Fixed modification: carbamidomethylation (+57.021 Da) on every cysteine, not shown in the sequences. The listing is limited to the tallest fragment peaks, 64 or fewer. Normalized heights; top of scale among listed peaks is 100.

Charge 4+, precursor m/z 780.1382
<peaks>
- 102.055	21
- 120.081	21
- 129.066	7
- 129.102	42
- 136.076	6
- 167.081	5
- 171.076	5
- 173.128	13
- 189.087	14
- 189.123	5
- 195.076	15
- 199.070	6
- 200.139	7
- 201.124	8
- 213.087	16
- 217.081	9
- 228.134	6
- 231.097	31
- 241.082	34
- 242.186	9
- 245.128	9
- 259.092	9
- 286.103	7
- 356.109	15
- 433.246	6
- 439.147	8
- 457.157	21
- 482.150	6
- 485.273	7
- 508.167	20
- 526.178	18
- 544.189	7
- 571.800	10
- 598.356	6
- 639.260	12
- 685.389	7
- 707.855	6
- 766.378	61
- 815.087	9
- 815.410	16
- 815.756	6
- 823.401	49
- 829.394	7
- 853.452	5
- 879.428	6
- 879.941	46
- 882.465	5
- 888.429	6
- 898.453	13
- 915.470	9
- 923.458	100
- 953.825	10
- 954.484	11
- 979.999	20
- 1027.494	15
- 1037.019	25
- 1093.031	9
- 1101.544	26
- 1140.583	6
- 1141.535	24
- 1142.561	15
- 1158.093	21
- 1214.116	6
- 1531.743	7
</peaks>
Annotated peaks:
- 189.123: y2 +VA
- 433.246: y4 +PF
- 1531.743: y13
- 259.092: b2 +EE
- 241.082: b2-H2O
- 356.109: b3-H2O
- 457.157: b4-H2O
- 544.189: b5-H2O
- 898.453: b8-H2O
- 1027.494: b9-H2O
- 1141.535: b10-H2O
- 102.055: a1
- 231.097: a2
- 485.273: int KLEN
- 120.081: immonium F
- 136.076: immonium Y
Match: EEDTSLKLENLSLNPYEGLLLQFPFVA + a calcium ion in place of two protons (+37.947 Da) (site open)
How sure: 40%
Other contenders: something else (60%)
Neutral mass: 3116.524 Da

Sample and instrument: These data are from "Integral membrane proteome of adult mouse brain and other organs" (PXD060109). Sample origin: Mus musculus. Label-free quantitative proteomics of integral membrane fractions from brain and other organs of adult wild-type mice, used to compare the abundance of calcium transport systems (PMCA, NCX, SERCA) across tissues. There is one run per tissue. Experimental condition: genotype: wild type; material: intestine; extract: integral membrane fraction (carbonate-extracted); time: adult. Cleavage enzyme: trypsin.